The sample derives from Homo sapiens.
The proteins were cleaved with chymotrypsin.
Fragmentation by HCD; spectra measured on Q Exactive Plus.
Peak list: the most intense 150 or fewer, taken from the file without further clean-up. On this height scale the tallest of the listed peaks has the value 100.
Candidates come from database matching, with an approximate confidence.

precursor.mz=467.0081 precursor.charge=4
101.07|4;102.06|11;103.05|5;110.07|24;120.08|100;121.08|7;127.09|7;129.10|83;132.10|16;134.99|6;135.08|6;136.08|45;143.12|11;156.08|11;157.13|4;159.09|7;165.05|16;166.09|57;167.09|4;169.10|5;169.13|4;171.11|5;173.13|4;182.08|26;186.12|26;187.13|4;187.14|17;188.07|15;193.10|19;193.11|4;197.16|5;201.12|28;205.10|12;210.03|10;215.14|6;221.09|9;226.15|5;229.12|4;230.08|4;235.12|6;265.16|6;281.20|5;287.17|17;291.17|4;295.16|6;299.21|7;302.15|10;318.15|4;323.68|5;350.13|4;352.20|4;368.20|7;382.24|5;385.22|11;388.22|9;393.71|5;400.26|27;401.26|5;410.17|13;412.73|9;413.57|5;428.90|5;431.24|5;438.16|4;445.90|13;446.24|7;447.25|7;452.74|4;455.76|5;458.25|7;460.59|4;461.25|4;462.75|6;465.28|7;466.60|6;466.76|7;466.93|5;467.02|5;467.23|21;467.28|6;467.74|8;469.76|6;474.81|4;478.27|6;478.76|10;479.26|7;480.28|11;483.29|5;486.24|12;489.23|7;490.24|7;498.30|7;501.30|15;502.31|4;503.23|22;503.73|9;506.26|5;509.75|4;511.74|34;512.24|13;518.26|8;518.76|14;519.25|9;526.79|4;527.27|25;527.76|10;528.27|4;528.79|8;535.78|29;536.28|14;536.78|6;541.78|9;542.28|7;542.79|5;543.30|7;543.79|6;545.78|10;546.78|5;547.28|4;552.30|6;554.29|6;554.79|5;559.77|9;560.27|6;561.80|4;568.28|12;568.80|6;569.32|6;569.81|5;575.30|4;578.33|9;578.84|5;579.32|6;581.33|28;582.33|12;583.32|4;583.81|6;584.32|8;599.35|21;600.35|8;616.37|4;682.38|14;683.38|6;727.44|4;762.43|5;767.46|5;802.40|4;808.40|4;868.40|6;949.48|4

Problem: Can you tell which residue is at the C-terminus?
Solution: Y, that is, tyrosine.

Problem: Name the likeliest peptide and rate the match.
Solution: DIRLTKDNNLTTGKIY
Reliability: firm
Competing matches: nothing close

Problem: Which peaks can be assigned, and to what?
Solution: 136.08 (imm Y), 182.08 (y1), 193.11 (b3++), 201.12 (a2), 229.12 (b2), 287.17 (internal TGK), 291.17 (y5++), 295.16 (y2), 299.21 (internal GKI), 385.22 (b3), 400.26 (internal TGKI), 401.26 (internal TGKI 13C), 412.73 (b7-H2O++), 428.90 (b11+++), 462.75 (parent-NH3++++), 469.76 (b8-H2O++), 478.76 (b8++), 479.26 (b8++ 13C), 480.28 (y4), 498.30 (b4), 527.27 (b9-NH3++), 535.78 (b9++), 536.28 (b9++ 13C), 536.78 (b9++ 13C2), 581.33 (y5), 582.33 (y5 13C), 583.32 (b10-H2O++), 583.81 (b10-NH3++), 584.32 (b10-NH3++ 13C), 599.35 (b5), 600.35 (b5 13C), 682.38 (y6), 727.44 (b6)

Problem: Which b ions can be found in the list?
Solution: b2, b3, b4, b5, b6, b8, b9 and b11.

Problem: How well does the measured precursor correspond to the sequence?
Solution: The calculated m/z comes out at 467.0086, for an error of -1.1 ppm.

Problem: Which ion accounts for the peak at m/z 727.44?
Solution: m/z 727.44: b6, the first 6 residues (DIRLTK), charge 1+.

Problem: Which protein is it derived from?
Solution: CTP synthase 1 (CTPS1, P17812), residues 79 to 94.